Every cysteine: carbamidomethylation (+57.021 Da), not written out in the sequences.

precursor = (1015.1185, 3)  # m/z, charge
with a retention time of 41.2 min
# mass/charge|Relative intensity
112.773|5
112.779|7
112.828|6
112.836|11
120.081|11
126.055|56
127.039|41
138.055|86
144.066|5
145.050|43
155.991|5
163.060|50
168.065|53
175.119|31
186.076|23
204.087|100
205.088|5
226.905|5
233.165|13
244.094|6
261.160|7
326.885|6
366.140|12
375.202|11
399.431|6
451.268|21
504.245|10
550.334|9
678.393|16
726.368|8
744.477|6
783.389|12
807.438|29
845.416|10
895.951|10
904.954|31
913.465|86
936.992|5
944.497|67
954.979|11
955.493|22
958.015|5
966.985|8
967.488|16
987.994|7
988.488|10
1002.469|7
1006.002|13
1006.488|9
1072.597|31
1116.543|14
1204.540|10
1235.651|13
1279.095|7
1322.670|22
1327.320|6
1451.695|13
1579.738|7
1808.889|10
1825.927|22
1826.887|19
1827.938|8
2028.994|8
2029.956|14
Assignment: FLN[Glycan:HexNAc2Hex5]ESYKHEQVYIR via the M+1 peak
P(correct): 0.90
Modifications: an N-glycan of composition HexNAc2Hex5 on N3
Chemical formula: C130H200N24O59
Theoretical neutral mass: 3041.3387 Da
Matched intensity: 59%
Bonds covered: 11 of 13
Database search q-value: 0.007
Observed mass: 3042.334 Da (M+1 peak)
Stretches of unproven order: F1-L2, Y12-I13
Assigned peaks: Imm-F = 120.081 | HexNAc fragment = 138.055 | HexNAc fragment = 144.066 | HexNAc-2H2O = 168.065 | y1 = 175.119 | HexNAc-H2O = 186.076 | HexNAc = 204.087 | a2 = 233.165 | NE internal = 244.094 | b2 = 261.160 | HexHexNAc = 366.140 | b3 = 375.202 | y3 = 451.268 | b4 = 504.245 | y4 = 550.334 | y5 = 678.393 | y11++ = 726.368 | y12++ = 783.389 | y6 = 807.438 | Y0++ = 913.465 | y7 = 944.497 | b8-NH3 = 1002.469 | y8 = 1072.597 | Y2++ = 1116.543 | y9 = 1235.651 | y10 = 1322.670 | Y0 = 1825.927 | Y1 = 2028.994

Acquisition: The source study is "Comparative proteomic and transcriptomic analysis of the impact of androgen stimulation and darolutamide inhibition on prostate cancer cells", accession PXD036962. The sample comes from Homo sapiens. Sample conditions: strain: VCaP; material: prostate cancer cell line. Protein digestion was performed with trypsin. Note that the data were acquired on Q Exactive Plus with HCD fragmentation.